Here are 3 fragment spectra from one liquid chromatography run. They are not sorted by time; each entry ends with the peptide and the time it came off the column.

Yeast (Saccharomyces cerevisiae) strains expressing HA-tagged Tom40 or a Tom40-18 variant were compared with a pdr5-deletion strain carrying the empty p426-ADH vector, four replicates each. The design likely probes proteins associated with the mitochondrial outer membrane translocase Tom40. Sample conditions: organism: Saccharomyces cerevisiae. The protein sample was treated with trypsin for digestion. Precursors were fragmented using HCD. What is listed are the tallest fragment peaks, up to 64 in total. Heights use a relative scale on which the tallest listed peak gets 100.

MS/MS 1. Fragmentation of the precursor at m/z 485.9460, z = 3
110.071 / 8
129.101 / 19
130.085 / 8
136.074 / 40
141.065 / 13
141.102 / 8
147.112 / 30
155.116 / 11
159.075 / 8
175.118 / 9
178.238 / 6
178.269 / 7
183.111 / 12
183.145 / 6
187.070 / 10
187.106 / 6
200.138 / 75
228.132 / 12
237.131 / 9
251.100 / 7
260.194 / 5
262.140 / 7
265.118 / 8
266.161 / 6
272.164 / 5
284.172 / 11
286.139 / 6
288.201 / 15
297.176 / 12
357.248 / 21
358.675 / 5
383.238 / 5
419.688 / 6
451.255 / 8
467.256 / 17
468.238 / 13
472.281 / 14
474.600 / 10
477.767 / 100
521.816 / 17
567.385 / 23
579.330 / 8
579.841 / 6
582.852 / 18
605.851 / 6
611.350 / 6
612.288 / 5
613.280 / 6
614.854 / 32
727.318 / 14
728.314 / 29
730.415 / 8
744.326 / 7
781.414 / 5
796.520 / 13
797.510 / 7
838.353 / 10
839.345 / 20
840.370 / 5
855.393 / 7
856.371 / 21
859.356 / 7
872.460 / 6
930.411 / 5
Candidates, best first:
1. NIADVM[Oxidation]TKPLPIK - 0.99
Identified fragments:
110.071 / 8 (?)
129.101 / 19 (y1-H2O)
130.085 / 8 (y1-NH3)
136.074 / 40 (?)
141.065 / 13 (?)
141.102 / 8 (?)
147.112 / 30 (y1)
155.116 / 11 (?)
159.075 / 8 (?)
175.118 / 9 (?)
178.238 / 6 (?)
178.269 / 7 (?)
183.111 / 12 (?)
183.145 / 6 (?)
187.070 / 10 (?)
187.106 / 6 (?)
200.138 / 75 (a2)
228.132 / 12 (b2)
237.131 / 9 (?)
251.100 / 7 (?)
260.194 / 5 (y2)
262.140 / 7 (?)
265.118 / 8 (?)
266.161 / 6 (?)
272.164 / 5 (?)
284.172 / 11 (?)
286.139 / 6 (internal ADV)
288.201 / 15 (?)
297.176 / 12 (?)
357.248 / 21 (y3)
358.675 / 5 (?)
383.238 / 5 (?)
419.688 / 6 (?)
451.255 / 8 (?)
467.256 / 17 (?)
468.238 / 13 (?)
472.281 / 14 (y8^2+)
474.600 / 10 (?)
477.767 / 100 (?)
521.816 / 17 (y9^2+)
567.385 / 23 (y5)
579.330 / 8 (y10^2+)
579.841 / 6 (?)
582.852 / 18 (y11-CH4SO^2+)
605.851 / 6 (y11-H2O^2+)
611.350 / 6 (?)
612.288 / 5 (?)
613.280 / 6 (?)
614.854 / 32 (y11^2+)
727.318 / 14 (?)
728.314 / 29 (?)
730.415 / 8 (?)
744.326 / 7 (b7-NH3)
781.414 / 5 (?)
796.520 / 13 (y7)
797.510 / 7 (?)
838.353 / 10 (?)
839.345 / 20 (?)
840.370 / 5 (?)
855.393 / 7 (?)
856.371 / 21 (?)
859.356 / 7 (?)
872.460 / 6 (?)
930.411 / 5 (?)
Eluted at 69.4 min

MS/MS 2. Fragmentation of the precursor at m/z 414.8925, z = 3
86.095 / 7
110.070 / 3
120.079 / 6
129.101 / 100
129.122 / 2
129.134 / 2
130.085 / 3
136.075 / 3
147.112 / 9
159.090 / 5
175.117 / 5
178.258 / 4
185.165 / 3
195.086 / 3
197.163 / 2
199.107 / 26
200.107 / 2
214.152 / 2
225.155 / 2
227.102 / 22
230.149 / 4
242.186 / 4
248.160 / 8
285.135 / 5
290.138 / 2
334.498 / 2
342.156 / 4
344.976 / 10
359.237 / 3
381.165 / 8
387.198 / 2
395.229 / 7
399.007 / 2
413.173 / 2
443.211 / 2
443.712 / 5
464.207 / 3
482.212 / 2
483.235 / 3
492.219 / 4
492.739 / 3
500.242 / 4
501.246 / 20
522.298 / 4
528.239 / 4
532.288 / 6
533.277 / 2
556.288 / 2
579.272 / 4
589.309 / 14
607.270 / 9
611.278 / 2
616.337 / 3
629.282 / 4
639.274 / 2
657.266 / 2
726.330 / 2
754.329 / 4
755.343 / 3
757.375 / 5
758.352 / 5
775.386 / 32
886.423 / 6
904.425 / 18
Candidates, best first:
1. LKPEWGHFTK - 0.99
Identified fragments:
86.095 / 7 (immonium L/I)
110.070 / 3 (immonium H)
120.079 / 6 (immonium F)
129.101 / 100 (y1-H2O)
129.122 / 2 (?)
129.134 / 2 (?)
130.085 / 3 (y1-NH3)
136.075 / 3 (?)
147.112 / 9 (y1)
159.090 / 5 (immonium W)
175.117 / 5 (?)
178.258 / 4 (?)
185.165 / 3 (?)
195.086 / 3 (?)
197.163 / 2 (?)
199.107 / 26 (?)
200.107 / 2 (?)
214.152 / 2 (?)
225.155 / 2 (?)
227.102 / 22 (?)
230.149 / 4 (y2-H2O)
242.186 / 4 (b2)
248.160 / 8 (y2)
285.135 / 5 (?)
290.138 / 2 (?)
334.498 / 2 (y8^3+)
342.156 / 4 (internal GHF)
344.976 / 10 (?)
359.237 / 3 (?)
381.165 / 8 (internal WGH)
387.198 / 2 (?)
395.229 / 7 (y3)
399.007 / 2 (?)
413.173 / 2 (?)
443.211 / 2 (?)
443.712 / 5 (y7-H2O^2+)
464.207 / 3 (?)
482.212 / 2 (?)
483.235 / 3 (?)
492.219 / 4 (?)
492.739 / 3 (?)
500.242 / 4 (?)
501.246 / 20 (y8^2+)
522.298 / 4 (?)
528.239 / 4 (?)
532.288 / 6 (y4)
533.277 / 2 (?)
556.288 / 2 (y9-H2O^2+)
579.272 / 4 (?)
589.309 / 14 (y5)
607.270 / 9 (?)
611.278 / 2 (?)
616.337 / 3 (?)
629.282 / 4 (?)
639.274 / 2 (?)
657.266 / 2 (?)
726.330 / 2 (?)
754.329 / 4 (internal PEWGHF)
755.343 / 3 (?)
757.375 / 5 (y6-H2O)
758.352 / 5 (y6-NH3)
775.386 / 32 (y6)
886.423 / 6 (y7-H2O)
904.425 / 18 (y7)
Eluted at 65.5 min

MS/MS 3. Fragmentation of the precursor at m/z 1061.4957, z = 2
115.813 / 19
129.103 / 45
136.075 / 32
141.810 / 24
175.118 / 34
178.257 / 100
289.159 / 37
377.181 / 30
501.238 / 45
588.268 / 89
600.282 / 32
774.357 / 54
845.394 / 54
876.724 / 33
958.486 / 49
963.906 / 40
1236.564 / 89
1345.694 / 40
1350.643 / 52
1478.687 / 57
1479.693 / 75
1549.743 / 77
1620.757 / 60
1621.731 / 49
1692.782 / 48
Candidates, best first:
1. GGSGATAAAEIYDLAWSPDNR - 0.99
Identified fragments:
115.813 / 19 (?)
129.103 / 45 (?)
136.075 / 32 (immonium Y)
141.810 / 24 (?)
175.118 / 34 (y1)
178.257 / 100 (?)
289.159 / 37 (y2)
377.181 / 30 (?)
501.238 / 45 (y4)
588.268 / 89 (y5)
600.282 / 32 (?)
774.357 / 54 (y6)
845.394 / 54 (y7)
876.724 / 33 (?)
958.486 / 49 (y8)
963.906 / 40 (?)
1236.564 / 89 (y10)
1345.694 / 40 (?)
1350.643 / 52 (?)
1478.687 / 57 (y12)
1479.693 / 75 (y12 13C)
1549.743 / 77 (y13)
1620.757 / 60 (y14)
1621.731 / 49 (b17)
1692.782 / 48 (?)
Eluted at 101.6 min